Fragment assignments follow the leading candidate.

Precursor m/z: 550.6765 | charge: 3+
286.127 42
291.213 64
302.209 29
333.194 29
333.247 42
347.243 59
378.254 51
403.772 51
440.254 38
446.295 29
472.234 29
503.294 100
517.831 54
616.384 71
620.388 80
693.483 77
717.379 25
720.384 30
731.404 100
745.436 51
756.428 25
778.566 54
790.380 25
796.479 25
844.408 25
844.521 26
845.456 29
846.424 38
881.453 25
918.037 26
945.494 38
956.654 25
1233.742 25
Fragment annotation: y3+ = 333.194 | y5+ = 503.294 | y6+ = 616.384 | y7+ = 731.404 | y11+ = 1233.742 | b4++ = 403.772 | b6++ = 517.831
Hits:
1. (+144.10)-K(+144.10)LYLIDLGLASR: confident
Mods: an iTRAQ 4-plex tag on the N-terminus and an iTRAQ 4-plex tag on K1
Share of listed intensity explained: 30%
Backbone bonds with an ion: 6 of 11
Order not fixed by the main ion series: L2-L4, G8-L9, A10-R12

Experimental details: Sample source (organism): Arabidopsis thaliana. Sample conditions: material: root; fraction: SCX fraction 48. Enzyme: trypsin. Instrument used: TripleTOF 5600.